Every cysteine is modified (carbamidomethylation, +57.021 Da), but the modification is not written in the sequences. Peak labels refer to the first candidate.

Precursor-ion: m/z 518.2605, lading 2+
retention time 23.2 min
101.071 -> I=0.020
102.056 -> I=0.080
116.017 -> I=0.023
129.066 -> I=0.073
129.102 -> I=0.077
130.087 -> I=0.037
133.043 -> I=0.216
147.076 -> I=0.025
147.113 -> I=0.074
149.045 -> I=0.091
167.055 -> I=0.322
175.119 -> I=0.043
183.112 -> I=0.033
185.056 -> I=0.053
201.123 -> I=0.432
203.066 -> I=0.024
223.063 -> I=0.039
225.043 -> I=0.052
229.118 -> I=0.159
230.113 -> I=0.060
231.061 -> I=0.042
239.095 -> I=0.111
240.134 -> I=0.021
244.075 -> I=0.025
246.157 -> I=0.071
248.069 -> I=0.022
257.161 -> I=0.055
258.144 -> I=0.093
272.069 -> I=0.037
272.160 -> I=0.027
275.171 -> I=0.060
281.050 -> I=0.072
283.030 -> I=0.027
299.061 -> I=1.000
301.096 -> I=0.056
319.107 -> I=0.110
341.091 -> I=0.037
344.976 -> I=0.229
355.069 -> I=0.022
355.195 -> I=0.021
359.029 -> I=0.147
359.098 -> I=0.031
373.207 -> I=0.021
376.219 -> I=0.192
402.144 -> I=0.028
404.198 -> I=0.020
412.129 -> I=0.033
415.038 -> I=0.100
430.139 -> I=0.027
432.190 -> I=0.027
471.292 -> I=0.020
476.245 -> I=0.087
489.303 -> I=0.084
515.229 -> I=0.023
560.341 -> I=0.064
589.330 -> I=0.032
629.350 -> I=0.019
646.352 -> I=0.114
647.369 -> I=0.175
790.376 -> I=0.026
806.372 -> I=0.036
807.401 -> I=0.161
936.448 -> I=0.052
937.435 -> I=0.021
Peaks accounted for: 147.113 (y1+ +K); 275.171 (y2+ +Q); 376.219 (y3+ +T); 489.303 (y4+ +L); 560.341 (y5+ +A); 647.369 (y6+ +S); 807.401 (y7+ +C); 936.448 (y8+ +E); 229.118 (b2+ +VE); 129.102 (y1-H2O+); 130.087 (y1-NH3+); 257.161 (y2-H2O+); 258.144 (y2-NH3+); 471.292 (y4-H2O+); 272.160 (y5-NH3++); 790.376 (y7-NH3+); 201.123 (a2+); 301.096 (internal-CSA-H2O); 319.107 (internal-CSA); 373.207 (internal-SALT); 432.190 (internal-CSAL); 101.071 (Imm-Q); 102.056 (Imm-E); 133.043 (Imm-C(cam))
Top candidate: VECSALTQK
Confidence: 0.99
Close rivals: none
PTMs: only the fixed ones
Elemental formula: C42H74N12O16S
Calculated mass: 1034.5066 Da
Precursor neutral mass: 1034.506 Da
Order not shown by the fragments: none

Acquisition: The sample analysed here came from Homo sapiens. Conditions of this sample: material: primary macrophages; treatment: influenza A virus infection (H3N2 Udorn); time: 6 h; extract: phosphopeptide enrichment (iron affinity); method: Q Exactive positive DDA top10 HCD, 110 min gradient. Method used for fragmentation: HCD.